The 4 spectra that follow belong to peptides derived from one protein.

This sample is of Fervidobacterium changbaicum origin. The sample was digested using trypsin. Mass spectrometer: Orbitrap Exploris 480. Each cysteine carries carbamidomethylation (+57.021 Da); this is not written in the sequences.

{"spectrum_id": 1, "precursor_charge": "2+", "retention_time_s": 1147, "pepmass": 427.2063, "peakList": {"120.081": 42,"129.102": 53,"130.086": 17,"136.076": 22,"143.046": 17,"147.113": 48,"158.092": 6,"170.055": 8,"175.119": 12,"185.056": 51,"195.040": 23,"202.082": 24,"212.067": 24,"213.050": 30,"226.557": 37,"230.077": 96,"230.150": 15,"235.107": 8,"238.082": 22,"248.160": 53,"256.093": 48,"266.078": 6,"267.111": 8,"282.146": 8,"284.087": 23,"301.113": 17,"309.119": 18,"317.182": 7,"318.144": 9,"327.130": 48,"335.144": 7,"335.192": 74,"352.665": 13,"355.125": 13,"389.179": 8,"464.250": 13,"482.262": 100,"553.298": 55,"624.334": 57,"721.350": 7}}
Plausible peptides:
1) DNAAFSTK (prob. 99%)
Matched peaks: 120.081: immonium F | 129.102: y1-H2O | 130.086: y1-NH3 | 147.113: y1 | 202.082: a2 | 212.067: b2-H2O | 213.050: b2-NH3 | 230.077: b2 | 230.150: y2-H2O | 235.107: int(FS) | 248.160: y2 | 284.087: b3-NH3 | 301.113: b3 | 317.182: y3-H2O | 335.192: y3 | 355.125: b4-NH3 | 464.250: y4-H2O | 482.262: y4 | 553.298: y5 | 624.334: y6 | 721.350: y7-NH3

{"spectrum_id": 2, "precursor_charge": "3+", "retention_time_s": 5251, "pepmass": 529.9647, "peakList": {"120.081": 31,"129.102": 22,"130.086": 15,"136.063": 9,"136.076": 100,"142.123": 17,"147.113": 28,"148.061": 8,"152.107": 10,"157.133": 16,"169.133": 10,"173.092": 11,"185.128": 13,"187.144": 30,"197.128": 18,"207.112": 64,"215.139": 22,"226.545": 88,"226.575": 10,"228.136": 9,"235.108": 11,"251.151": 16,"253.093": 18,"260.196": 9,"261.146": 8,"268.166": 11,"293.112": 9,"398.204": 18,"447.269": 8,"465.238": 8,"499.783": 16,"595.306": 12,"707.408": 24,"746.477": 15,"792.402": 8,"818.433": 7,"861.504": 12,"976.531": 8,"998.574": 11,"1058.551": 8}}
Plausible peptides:
1) AYELLHDPLLYLK (prob. 99%)
Matched peaks: 129.102: y1-H2O | 130.086: y1-NH3 | 136.076: immonium Y | 147.113: y1 | 207.112: a2 | 235.108: b2 | 260.196: y2 | 499.783: y8++ | 746.477: y6 | 861.504: y7 | 998.574: y8

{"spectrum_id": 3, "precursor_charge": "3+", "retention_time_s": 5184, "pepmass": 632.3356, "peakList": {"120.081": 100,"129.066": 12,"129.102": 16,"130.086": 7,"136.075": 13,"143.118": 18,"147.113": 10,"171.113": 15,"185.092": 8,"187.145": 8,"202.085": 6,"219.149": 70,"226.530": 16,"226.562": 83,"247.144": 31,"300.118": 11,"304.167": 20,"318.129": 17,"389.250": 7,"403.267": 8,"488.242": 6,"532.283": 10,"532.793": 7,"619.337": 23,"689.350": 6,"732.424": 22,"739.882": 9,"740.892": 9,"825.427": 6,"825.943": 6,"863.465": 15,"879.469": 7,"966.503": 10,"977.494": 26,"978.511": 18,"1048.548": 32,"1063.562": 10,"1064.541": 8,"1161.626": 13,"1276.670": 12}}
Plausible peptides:
1) VFGITTDIANMITDQKK (prob. 99%)
Matched peaks: 120.081: immonium F | 129.102: y1-H2O | 130.086: y1-NH3 | 143.118: int(GI-CO) | 147.113: y1 | 171.113: int(GI) | 219.149: a2 | 247.144: b2 | 300.118: int(TTD-H2O) | 304.167: b3 | 318.129: int(TTD) | 403.267: y3 | 619.337: b6 | 689.350: y12++ | 732.424: y6 | 739.882: y13++ | 863.465: y7 | 977.494: y8 | 1048.548: y9 | 1161.626: y10 | 1276.670: b12

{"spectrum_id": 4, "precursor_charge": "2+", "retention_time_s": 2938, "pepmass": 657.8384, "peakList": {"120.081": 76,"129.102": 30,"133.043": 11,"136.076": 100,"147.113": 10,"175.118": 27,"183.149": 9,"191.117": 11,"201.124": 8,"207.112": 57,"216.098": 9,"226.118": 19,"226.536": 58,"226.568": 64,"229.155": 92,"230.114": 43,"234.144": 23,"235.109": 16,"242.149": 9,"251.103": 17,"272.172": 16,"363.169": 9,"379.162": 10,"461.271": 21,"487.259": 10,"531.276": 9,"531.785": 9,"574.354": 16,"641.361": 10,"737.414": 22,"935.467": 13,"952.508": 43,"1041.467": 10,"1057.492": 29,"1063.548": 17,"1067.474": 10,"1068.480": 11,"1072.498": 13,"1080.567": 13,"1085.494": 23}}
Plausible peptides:
1) AYQSQYLNLSK (prob. 99%)
Matched peaks: 129.102: y1-H2O | 136.076: immonium Y | 147.113: y1 | 207.112: a2 | 234.144: y2 | 235.109: b2 | 363.169: b3 | 379.162: int(YQS) | 461.271: y4 | 531.785: y9-H2O++ | 574.354: y5 | 737.414: y6 | 952.508: y8 | 1063.548: y9-NH3 | 1080.567: y9

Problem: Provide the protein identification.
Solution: ABC transporter permease (CBS1_02375, A0ABX5QQS1).

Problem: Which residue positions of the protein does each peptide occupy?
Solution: DNAAFSTK (36-43), AYQSQYLNLSK (219-229), AYELLHDPLLYLK (394-406), VFGITTDIANMITDQKK (440-456).

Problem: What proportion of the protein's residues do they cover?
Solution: covered=49; length=803 residues; coverage=6%